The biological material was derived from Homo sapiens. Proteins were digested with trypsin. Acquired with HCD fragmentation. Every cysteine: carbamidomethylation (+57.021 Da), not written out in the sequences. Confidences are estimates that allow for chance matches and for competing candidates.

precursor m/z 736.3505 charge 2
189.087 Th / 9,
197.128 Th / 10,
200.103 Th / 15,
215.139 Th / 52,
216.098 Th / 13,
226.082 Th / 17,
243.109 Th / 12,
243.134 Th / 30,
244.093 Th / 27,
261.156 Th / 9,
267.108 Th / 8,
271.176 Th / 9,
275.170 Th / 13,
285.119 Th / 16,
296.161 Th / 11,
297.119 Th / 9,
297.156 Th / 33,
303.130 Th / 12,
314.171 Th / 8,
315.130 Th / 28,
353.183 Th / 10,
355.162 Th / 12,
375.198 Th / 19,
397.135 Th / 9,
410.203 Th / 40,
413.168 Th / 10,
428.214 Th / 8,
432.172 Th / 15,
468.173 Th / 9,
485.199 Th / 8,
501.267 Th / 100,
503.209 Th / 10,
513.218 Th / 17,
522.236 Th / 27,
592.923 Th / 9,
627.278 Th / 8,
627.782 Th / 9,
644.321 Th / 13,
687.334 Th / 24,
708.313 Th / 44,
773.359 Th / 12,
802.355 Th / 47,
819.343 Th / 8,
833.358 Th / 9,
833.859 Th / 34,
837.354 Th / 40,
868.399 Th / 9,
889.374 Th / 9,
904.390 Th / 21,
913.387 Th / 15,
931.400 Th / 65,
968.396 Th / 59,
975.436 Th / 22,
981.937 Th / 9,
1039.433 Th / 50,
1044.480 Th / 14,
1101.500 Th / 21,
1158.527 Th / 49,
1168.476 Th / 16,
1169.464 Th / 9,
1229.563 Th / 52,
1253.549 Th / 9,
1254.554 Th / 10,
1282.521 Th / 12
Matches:
1) ELAGGLEDGEPQ(deam)QK (90%)
2) ELAGGLEDGEPQQ(deam)K (5%)
Calculated monoisotopic mass: 1470.6838 Da | Error: +1.8 ppm | Protein match: Zinc phosphodiesterase ELAC protein 2 (ELAC2, Q9BQ52) | Protein positions: 798-811 | Species: Homo sapiens | Observed mass: 1470.686 Da
Identified fragments (top candidate): 215.14 (a2); 243.13 (b2); 275.17 (y2); 296.16 (b3-H2O); 314.17 (b3); 353.18 (b4-H2O); 355.16 (PQ(deam)Q internal); 410.20 (b5-H2O); 413.17 (GEPQ(deam) internal); 428.21 (b5); 501.27 (y4); 687.33 (y6); 802.36 (y7); 913.39 (y8-H2O); 931.40 (y8); 1044.48 (y9); 1101.50 (y10); 1158.53 (y11); 1229.56 (y12)